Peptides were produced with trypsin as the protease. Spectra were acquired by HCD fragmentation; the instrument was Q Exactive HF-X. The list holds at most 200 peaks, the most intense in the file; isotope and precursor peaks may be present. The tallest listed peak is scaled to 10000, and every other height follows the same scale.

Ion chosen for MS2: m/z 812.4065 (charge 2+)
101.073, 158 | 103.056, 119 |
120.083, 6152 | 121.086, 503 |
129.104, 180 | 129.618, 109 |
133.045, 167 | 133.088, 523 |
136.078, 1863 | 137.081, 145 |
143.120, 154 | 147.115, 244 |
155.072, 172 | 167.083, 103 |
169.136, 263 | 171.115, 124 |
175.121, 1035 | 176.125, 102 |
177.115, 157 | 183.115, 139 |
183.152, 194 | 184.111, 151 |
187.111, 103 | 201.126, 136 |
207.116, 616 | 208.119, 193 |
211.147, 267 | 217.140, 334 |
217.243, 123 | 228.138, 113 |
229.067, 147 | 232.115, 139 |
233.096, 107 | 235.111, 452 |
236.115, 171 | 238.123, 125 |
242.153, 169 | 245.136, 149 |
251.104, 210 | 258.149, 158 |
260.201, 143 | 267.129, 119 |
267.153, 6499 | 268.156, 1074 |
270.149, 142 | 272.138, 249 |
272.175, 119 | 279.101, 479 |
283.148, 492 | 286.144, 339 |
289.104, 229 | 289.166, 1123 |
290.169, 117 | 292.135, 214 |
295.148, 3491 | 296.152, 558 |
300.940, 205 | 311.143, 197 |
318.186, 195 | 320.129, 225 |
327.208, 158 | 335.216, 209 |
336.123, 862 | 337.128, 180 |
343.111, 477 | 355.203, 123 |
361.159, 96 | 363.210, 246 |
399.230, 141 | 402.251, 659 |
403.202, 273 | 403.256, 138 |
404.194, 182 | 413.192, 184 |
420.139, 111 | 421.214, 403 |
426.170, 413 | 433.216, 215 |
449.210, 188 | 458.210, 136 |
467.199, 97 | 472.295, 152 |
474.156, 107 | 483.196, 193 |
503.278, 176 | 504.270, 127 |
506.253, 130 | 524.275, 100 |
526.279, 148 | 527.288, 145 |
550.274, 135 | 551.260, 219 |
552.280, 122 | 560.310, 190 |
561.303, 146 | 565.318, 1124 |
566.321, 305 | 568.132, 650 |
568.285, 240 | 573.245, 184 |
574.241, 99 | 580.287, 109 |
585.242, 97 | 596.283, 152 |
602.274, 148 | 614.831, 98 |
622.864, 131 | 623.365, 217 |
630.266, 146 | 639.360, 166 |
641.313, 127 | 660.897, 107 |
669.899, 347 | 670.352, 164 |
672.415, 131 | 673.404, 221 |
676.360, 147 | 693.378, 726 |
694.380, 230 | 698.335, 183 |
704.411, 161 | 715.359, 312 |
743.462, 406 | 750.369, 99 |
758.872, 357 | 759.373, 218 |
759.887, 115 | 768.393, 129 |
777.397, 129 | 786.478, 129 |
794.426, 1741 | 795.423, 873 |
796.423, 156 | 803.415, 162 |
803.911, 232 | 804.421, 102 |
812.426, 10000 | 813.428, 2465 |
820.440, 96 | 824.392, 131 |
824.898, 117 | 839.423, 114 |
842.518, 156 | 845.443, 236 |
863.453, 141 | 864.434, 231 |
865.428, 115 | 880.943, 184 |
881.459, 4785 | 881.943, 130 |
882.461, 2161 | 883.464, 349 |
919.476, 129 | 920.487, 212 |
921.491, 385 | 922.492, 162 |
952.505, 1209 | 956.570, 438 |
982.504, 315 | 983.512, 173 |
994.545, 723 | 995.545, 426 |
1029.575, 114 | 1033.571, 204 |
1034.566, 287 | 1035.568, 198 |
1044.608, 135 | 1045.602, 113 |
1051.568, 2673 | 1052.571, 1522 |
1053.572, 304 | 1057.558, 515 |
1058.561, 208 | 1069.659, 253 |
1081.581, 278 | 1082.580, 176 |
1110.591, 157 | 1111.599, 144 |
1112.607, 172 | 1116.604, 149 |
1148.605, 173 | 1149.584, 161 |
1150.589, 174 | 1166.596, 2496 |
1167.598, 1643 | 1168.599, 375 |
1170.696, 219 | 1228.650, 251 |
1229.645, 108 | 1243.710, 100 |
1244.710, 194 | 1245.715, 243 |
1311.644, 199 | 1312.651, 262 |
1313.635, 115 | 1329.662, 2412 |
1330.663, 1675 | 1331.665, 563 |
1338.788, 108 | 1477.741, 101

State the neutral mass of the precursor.
Multiplying (m/z − 1.00728) by 2 gives a neutral mass of 1622.798 Da.

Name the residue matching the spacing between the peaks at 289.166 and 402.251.
Observed difference: 113.085. Matching residue: leucine or isoleucine (L/I). Residue mass: 113.084.

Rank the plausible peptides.
FFYDGLSTQYINR
Estimated confidence: 99%
Not ruled out: none in contention

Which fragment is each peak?
101.073 (imm. Q); 120.083 (imm. F); 121.086 (imm. F 13C); 136.078 (imm. Y); 137.081 (imm. Y 13C); 143.120 (int(GL-CO)); 171.115 (int(GL)); 175.121 (y1); 176.125 (y1 13C); 183.115 (int(LS-H2O)); 201.126 (int(LS)); 228.138 (int(IN)); 251.104 (int(YD-CO)); 258.149 (int(GLS)); 267.153 (a2); 268.156 (a2 13C); 272.138 (y2-NH3); 279.101 (int(YD)); 283.148 (int(FY-CO)); 286.144 (int(DGL)); 289.166 (y2); 290.169 (y2 13C); 292.135 (int(QY)); 295.148 (b2); 296.152 (b2 13C); 311.143 (int(FY)); 336.123 (int(YDG)); 337.128 (int(YDG) 13C); 402.251 (y3); 403.256 (y3 13C); 426.170 (int(FYD)); 449.210 (int(YDGL)); 458.210 (b3); 483.196 (int(FYDG)); 565.318 (y4); 566.321 (y4 13C); 573.245 (b4); 630.266 (b5); 693.378 (y5); 694.380 (y5 13C); 777.397 (y6-NH3); 794.426 (y6); 795.423 (y6 13C); 796.423 (y6 13C2); 863.453 (y7-H2O); 864.434 (y7-NH3); 881.459 (y7); 882.461 (y7 13C); 883.464 (y7 13C2); 994.545 (y8); 995.545 (y8 13C); 1051.568 (y9); 1052.571 (y9 13C); 1053.572 (y9 13C2); 1166.596 (y10); 1167.598 (y10 13C); 1168.599 (y10 13C2); 1311.644 (y11-H2O); 1312.651 (y11-H2O 13C); 1329.662 (y11); 1330.663 (y11 13C); 1331.665 (y11 13C2)

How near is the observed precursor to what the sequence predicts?
We calculate m/z 812.3937, so the error is +15.7 ppm.

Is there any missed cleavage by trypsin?
Missed sites: 0.

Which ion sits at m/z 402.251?
That peak, m/z 402.251, is y3: the last 3 residues (INR), charge 1+.